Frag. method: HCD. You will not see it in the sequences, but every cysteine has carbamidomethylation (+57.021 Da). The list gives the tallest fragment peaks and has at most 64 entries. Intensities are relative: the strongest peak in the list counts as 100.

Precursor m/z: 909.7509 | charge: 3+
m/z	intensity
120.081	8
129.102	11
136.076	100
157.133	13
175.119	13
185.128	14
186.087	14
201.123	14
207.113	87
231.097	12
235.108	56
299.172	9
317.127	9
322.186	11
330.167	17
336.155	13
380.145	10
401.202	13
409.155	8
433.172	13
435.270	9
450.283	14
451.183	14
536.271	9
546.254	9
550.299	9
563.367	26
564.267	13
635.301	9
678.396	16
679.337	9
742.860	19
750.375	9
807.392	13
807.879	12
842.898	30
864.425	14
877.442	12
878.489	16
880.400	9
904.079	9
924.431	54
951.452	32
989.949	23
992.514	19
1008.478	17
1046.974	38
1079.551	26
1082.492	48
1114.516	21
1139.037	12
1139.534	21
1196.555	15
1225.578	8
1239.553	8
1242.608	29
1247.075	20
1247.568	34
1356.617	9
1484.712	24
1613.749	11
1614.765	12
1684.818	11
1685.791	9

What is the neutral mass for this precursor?
That works out to 2726.231 Da: (m/z − 1.00728) × 3.

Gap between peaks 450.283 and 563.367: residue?
Gap 113.084: leucine or isoleucine (L/I), residue mass 113.084.

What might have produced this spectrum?
AYTDLANMYAEGGQYSNAEDIFRK
Reliability: very strong
Not ruled out: none

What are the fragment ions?
* 136.076 = Y immonium
* 207.113 = a(2)+
* 235.108 = b(2)+
* 924.431 = y(16)++
* 1082.492 = y(19)++
* 1046.974 = y(18)++
* 1247.568 = y(22)++ 13C
* 842.898 = y(15)++
* 1242.608 = y(10)+
* 1079.551 = y(9)+
* 563.367 = y(4)+
* 1484.712 = y(13)+
* 989.949 = y(17)++
* 1139.534 = y(20)++ 13C
* 1247.075 = y(22)++
* 992.514 = y(8)+
* 742.860 = y(13)++
* 330.167 = int. TDL
* 678.396 = y(5)+
* 1196.555 = y(21)++
* 186.087 = int. AN
* 451.183 = b(4)+
* 185.128 = int. LA
* 450.283 = y(3)+
* 564.267 = b(5)+
* 807.392 = y(14)++
* 401.202 = int. TDLA
* 157.133 = int. LA-CO
* 336.155 = b(3)+
* 433.172 = b(4)-H2O+
* 1614.765 = y(14)+ 13C
* 1139.037 = y(20)++
* 1684.818 = y(15)+
* 129.102 = y(1)-H2O+
* 1613.749 = y(14)+
* 380.145 = int. YTD
* 536.271 = a(5)+
* 904.079 = prec-NH3+++
* 317.127 = int. ANM
* 880.400 = b(8)+
* 635.301 = b(6)+
* 546.254 = b(5)-H2O+
* 299.172 = int. LAN
* 1225.578 = y(10)-NH3+
* 409.155 = int. NMY
* 120.081 = F immonium